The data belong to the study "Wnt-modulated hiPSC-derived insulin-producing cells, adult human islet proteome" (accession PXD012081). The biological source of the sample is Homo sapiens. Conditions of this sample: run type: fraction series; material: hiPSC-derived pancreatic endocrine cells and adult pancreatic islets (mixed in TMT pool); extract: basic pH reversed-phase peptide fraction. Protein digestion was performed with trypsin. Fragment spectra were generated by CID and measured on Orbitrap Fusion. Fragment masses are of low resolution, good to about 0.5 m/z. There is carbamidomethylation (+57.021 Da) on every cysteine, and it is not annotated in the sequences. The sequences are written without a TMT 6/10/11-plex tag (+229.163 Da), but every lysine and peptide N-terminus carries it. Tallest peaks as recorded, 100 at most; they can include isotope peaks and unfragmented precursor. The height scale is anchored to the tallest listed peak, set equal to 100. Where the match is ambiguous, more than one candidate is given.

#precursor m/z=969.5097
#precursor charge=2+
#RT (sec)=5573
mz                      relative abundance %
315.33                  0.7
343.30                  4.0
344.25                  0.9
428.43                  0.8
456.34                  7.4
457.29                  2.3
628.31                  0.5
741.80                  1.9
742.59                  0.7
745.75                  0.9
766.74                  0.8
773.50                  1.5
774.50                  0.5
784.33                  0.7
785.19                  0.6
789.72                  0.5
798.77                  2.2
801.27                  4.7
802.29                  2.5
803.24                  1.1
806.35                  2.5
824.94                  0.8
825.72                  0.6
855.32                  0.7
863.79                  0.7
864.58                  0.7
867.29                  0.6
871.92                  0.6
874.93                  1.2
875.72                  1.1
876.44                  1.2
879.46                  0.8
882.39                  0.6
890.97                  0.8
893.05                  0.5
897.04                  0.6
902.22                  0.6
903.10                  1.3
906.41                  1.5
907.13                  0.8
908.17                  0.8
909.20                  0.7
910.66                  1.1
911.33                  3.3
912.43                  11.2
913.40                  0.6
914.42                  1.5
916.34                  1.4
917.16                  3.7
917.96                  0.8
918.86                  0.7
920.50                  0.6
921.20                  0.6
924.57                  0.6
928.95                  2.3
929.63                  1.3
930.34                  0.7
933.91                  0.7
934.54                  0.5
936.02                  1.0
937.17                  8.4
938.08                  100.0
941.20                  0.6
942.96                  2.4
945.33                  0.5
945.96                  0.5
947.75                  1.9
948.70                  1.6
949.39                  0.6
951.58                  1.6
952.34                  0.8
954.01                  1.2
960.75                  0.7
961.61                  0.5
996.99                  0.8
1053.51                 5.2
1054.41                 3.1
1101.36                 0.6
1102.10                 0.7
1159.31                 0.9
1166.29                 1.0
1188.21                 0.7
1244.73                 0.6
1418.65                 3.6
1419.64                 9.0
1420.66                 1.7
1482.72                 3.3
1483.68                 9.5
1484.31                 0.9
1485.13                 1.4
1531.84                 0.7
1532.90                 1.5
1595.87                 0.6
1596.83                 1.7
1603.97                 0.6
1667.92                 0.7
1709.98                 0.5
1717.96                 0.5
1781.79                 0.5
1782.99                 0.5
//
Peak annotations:
1482.72 → y12+
798.77 → y13++
343.30 → b1+
456.34 → b2+
457.29 → b2+ isotope
Candidate sequences:
- LLPGYYM[Oxidation]NLNQNPR (prob. 0.90)
Mods: oxidation on M7
Formula: C84[13C]4H137N22[15N]O24S
Precursor mass error: +0.8 ppm
Bonds covered: 2 of 13